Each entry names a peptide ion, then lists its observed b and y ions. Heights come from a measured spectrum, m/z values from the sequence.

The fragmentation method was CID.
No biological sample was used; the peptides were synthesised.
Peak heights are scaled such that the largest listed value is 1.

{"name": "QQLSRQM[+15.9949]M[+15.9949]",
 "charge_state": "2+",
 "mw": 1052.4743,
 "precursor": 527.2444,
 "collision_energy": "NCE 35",
 "mz": [166.053, 257.124, 299.128, 313.089, 342.644, 370.208, 371.204, 399.186, 441.147, 444.721, 457.241, 463.215, 597.248, 613.342, 684.280, 741.400, 797.364, 888.436],
 "I": [0.040, 0.220, 0.020, 0.170, 0.110, 0.220, 0.030, 0.020, 0.180, 0.140, 0.100, 0.360, 0.260, 0.350, 1.000, 0.330, 0.480, 0.400],
 "annotation": ["y1", "b2", "y4(2+)", "y2", "y5(2+)", "b3", "b6(2+)", "y6(2+)", "y3", "b7(2+)", "b4", "y7(2+)", "y4", "b5", "y5", "b6", "y6", "b7"]}

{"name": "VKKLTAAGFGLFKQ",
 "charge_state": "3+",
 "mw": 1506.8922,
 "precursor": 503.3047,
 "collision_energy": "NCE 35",
 "mz": [147.076, 228.171, 268.166, 275.171, 285.702, 296.676, 321.221, 356.266, 356.739, 370.211, 385.250, 398.721, 422.240, 434.240, 458.784, 469.350, 487.295, 520.282, 535.324, 543.837, 570.397, 576.824, 592.345, 617.371, 640.872, 641.434, 681.419, 704.919, 712.472, 739.414, 769.493, 796.435, 867.472, 916.561, 973.583, 1086.667, 1233.735],
 "I": [0.038, 0.077, 0.038, 0.090, 0.013, 0.013, 0.038, 0.013, 0.244, 0.205, 0.090, 0.038, 0.423, 0.026, 0.539, 0.077, 0.218, 0.026, 0.244, 0.436, 0.064, 0.064, 0.923, 0.487, 0.256, 0.410, 1.000, 0.192, 0.192, 0.128, 0.154, 0.244, 0.038, 0.064, 0.026, 0.026, 0.038],
 "annotation": ["y1", "b2", "y4(2+)", "y2", "b5(2+)", "y5(2+)", "b6(2+)", "b3", "b7(2+)", "y6(2+)", "b8(2+)", "y7(2+)", "y3", "y8(2+)", "b9(2+)", "b4", "b10(2+)", "y10(2+)", "y4", "b11(2+)", "b5", "y11(2+)", "y5", "b12(2+)", "y12(2+)", "b6", "b13(2+)", "y13(2+)", "b7", "y6", "b8", "y7", "y8", "b9", "b10", "b11", "b12"]}

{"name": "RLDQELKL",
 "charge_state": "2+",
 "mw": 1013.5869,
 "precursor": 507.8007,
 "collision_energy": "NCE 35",
 "mz": [260.197, 270.192, 373.281, 385.219, 442.253, 513.278, 630.382, 642.321, 755.405, 883.500],
 "I": [0.130, 0.010, 0.190, 0.210, 0.100, 0.020, 0.080, 0.490, 1.000, 0.090],
 "annotation": ["y2", "b2", "y3", "b3", "b7(2+)", "b4", "y5", "b5", "b6", "b7"]}

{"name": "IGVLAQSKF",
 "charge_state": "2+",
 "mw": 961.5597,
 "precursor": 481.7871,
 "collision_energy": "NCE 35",
 "mz": [166.086, 171.113, 270.181, 294.181, 381.213, 383.265, 396.734, 399.248, 425.245, 454.302, 509.272, 580.309, 582.361, 669.393, 693.393, 792.461, 797.488, 849.483],
 "I": [0.700, 0.080, 0.250, 0.100, 0.170, 0.200, 0.350, 0.600, 0.020, 0.200, 0.140, 0.480, 0.220, 0.180, 0.410, 0.230, 1.000, 0.130],
 "annotation": ["y1", "b2", "b3", "y2", "y3", "b4", "y7(2+)", "b8(2+)", "y8(2+)", "b5", "y4", "y5", "b6", "b7", "y6", "y7", "b8", "y8"]}

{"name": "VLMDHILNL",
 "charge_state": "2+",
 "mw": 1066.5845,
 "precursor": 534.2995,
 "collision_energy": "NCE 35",
 "mz": [213.160, 246.145, 344.200, 359.229, 411.731, 428.223, 459.227, 468.752, 472.313, 484.765, 596.286, 609.372, 709.370, 724.399, 822.454, 855.439, 936.497, 968.523],
 "I": [0.220, 0.360, 0.010, 0.060, 0.020, 0.030, 0.050, 0.880, 0.030, 0.050, 0.040, 0.030, 0.130, 0.140, 1.000, 0.690, 0.350, 0.040],
 "annotation": ["b2", "y2", "b3", "y3", "b7(2+)", "y7(2+)", "b4", "b8(2+)", "y4", "y8(2+)", "b5", "y5", "b6", "y6", "b7", "y7", "b8", "y8"]}

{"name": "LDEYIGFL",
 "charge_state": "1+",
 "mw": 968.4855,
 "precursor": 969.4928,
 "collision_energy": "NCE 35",
 "mz": [358.161, 449.276, 521.224, 612.339, 634.308, 691.330, 741.382, 838.398, 856.409],
 "I": [0.020, 0.080, 0.150, 0.060, 0.250, 0.210, 0.080, 1.000, 0.010],
 "annotation": ["b3", "y4", "b4", "y5", "b5", "b6", "y6", "b7", "y7"]}

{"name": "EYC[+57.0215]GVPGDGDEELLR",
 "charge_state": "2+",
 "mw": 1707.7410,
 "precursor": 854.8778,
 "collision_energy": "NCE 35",
 "mz": [401.287, 510.165, 550.765, 609.234, 708.825, 831.421, 1100.522, 1256.612],
 "I": [0.050, 0.010, 0.010, 0.200, 0.040, 0.030, 1.000, 0.030],
 "annotation": ["y3", "b4", "y10(2+)", "b5", "y13(2+)", "y7", "y10", "y12"]}

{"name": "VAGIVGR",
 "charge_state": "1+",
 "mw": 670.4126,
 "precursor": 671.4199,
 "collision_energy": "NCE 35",
 "mz": [228.134, 232.140, 331.209, 341.218, 440.287, 444.293, 497.308, 501.314, 572.352],
 "I": [0.320, 0.090, 0.130, 1.000, 0.340, 0.110, 0.120, 0.360, 0.130],
 "annotation": ["b3", "y2", "y3", "b4", "b5", "y4", "b6", "y5", "y6"]}

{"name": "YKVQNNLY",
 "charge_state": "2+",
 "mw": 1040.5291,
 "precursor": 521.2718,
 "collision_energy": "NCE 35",
 "mz": [182.081, 292.166, 295.165, 374.193, 391.234, 409.208, 430.735, 439.740, 633.336, 651.310, 747.378, 750.378, 860.462, 878.473],
 "I": [0.490, 0.210, 0.100, 0.060, 0.100, 0.050, 0.480, 0.040, 0.100, 0.070, 0.110, 0.250, 1.000, 0.020],
 "annotation": ["y1", "b2", "y2", "b6(2+)", "b3", "y3", "b7(2+)", "y7(2+)", "b5", "y5", "b6", "y6", "b7", "y7"]}